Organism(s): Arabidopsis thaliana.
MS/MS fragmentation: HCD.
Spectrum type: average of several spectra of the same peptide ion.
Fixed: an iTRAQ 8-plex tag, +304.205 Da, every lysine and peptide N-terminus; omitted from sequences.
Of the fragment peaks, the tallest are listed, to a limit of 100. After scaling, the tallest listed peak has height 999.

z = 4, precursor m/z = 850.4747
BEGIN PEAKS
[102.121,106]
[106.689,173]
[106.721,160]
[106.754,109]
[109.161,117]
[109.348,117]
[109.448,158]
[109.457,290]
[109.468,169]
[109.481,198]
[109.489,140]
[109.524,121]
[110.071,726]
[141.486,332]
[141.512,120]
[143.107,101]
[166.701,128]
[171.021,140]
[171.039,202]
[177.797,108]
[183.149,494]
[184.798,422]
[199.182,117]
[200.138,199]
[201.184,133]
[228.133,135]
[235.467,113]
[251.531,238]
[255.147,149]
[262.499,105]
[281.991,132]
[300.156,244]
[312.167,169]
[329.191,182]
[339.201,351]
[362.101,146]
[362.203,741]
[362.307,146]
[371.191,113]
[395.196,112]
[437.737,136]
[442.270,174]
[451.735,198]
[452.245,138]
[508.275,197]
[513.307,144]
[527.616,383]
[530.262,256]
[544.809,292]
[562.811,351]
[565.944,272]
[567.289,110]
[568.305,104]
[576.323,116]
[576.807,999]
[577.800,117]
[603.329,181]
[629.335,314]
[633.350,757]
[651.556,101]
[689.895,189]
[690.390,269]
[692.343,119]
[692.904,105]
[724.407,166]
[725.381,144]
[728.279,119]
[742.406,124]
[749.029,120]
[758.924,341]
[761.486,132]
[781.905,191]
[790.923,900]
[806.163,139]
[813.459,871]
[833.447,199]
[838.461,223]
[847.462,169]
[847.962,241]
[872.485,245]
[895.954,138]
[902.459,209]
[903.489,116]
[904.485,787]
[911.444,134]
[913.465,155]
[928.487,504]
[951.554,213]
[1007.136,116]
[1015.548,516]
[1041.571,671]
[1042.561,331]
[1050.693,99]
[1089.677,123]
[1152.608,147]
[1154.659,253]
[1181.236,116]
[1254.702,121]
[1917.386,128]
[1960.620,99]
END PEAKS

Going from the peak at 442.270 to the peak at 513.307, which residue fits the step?
The step is 71.037; alanine (A) has residue mass 71.037 and matches it.

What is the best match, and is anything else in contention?
HAM[+15.9949]EIIHLLSDLNPIQVIIDAIVNSGPR - 0.99

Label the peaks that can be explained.
110.07 = immonium H, 200.14 = int. LN-CO, 228.13 = int. LN, 255.15 = y2-NH3, 300.16 = int. IDA, 312.17 = y3-NH3, 329.19 = y3, 339.20 = int. PIQ, 395.20 = b4(2+), 442.27 = b1, 451.74 = b5(2+), 452.25 = b5(2+) iso1, 508.28 = b6(2+), 513.31 = b2, 527.62 = b11(3+), 530.26 = y5, 576.81 = b7(2+), 603.33 = b13(3+), 629.34 = y6, 633.35 = b8(2+), 689.90 = b9(2+), 690.39 = b9(2+) iso1, 724.41 = y7-H2O, 725.38 = y7-NH3, 742.41 = y7, 781.91 = b11-H2O(2+), 790.92 = b11(2+), 813.46 = y8, 838.46 = b12-H2O(2+), 847.46 = b12(2+), 847.96 = b12(2+) iso1, 902.46 = b5, 904.49 = b13(2+), 911.44 = y9-NH3, 928.49 = y9, 951.55 = b6-CH4SO, 1015.55 = b6, 1041.57 = y10, 1042.56 = y10 iso1, 1152.61 = b7, 1154.66 = y11

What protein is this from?
Small ribosomal subunit protein uS7z (RPS5A, Q9ZUT9), residues 98 to 125 (not unique: other genes encoding it, 1).

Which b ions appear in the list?
b1, b2, b4, b5, b6, b7, b8, b9, b11, b12 and b13.

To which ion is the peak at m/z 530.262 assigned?
The peak at m/z 530.262 is the ion y5, which here means the last 5 residues (NSGPR), charge 1+.